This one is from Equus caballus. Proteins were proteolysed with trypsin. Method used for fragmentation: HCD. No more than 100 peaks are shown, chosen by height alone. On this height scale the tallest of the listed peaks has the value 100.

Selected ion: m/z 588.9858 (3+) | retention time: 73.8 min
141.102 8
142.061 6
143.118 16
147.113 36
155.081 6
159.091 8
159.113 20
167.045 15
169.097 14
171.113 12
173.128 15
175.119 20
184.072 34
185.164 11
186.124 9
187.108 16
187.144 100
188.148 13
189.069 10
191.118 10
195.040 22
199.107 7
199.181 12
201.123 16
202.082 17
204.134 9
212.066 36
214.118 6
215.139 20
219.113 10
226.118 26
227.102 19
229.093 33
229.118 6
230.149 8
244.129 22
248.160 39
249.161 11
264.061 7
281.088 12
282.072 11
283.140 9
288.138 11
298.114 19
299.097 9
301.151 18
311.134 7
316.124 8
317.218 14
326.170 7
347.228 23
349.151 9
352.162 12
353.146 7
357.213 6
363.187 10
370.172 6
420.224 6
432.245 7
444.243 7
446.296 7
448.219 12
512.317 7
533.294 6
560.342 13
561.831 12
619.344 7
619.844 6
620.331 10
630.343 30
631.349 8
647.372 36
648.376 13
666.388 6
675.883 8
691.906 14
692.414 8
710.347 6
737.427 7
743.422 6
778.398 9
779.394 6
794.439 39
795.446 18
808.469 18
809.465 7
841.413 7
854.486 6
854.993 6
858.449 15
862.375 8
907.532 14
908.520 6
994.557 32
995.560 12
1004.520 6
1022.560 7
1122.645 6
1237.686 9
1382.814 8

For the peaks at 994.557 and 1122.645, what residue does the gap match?
Measured gap 128.088 versus residue mass 128.095: a match to lysine (K).

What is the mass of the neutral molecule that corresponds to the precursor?
It is 1763.936 Da, since (m/z − 1.00728) × 3 gives that value.

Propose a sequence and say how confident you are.
NNSVIDKSLFSNVVTK (confidence 99%)

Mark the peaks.
248.160 [y2]; 794.439 [y7]; 212.066 [b2-NH3]; 647.372 [y6]; 147.113 [y1]; 229.093 [b2]; 994.557 [y9]; 630.343 [y6-NH3]; 347.228 [y3]; 215.139 [y4-NH3++]; 298.114 [b3-H2O]; 301.151 [int(NSV)]; 795.446 [y7 13C]; 907.532 [y8]; 648.376 [y6 13C]; 560.342 [y5]; 561.831 [y10++]; 995.560 [y9 13C]; 448.219 [int(FSNV)]; 249.161 [y2 13C]; 283.140 [int(NSV-H2O)]; 1237.686 [y11]; 299.097 [b3-NH3]; 349.151 [int(FSN)]; 631.349 [y6-NH3 13C]; 230.149 [y2-H2O]; 316.124 [b3]; 675.883 [y12++]; 446.296 [y4]; 619.344 [y11++]; 444.243 [int(IDKS)]; 841.413 [b8-NH3]; 1122.645 [y10]; 619.844 [y11++ 13C]; 357.213 [int(IDK)]

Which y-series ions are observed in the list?
y1, y2, y3, y4, y5, y6, y7, y8, y9, y10, y11 and y12.